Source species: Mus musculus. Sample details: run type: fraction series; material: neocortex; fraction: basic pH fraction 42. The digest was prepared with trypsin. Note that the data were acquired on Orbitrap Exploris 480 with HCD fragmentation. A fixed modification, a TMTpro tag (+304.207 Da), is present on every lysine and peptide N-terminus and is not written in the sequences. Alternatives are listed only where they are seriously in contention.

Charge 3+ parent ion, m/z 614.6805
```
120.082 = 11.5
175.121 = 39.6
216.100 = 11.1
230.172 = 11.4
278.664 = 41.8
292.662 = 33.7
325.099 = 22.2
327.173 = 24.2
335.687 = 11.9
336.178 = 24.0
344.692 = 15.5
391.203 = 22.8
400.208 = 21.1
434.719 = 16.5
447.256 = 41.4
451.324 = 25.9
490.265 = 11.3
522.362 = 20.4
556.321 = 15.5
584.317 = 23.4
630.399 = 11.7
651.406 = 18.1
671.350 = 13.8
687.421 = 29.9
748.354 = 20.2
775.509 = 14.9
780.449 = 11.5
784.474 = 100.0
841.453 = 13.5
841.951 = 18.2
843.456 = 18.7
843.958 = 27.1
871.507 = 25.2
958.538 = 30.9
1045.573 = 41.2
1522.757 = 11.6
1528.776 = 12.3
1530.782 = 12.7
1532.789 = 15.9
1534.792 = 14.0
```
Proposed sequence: KELDEEESVR
Assignment confidence: 90%
Molecular formula: C66[13C]14H134N16[15N]4O28
Matched intensity: 8%
Bond coverage: 3 of 9
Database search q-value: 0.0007
Stretches of unproven order: K1-D4, E7-V9
Interpreted peaks:
y1	175.12
y4	490.27
y6	748.35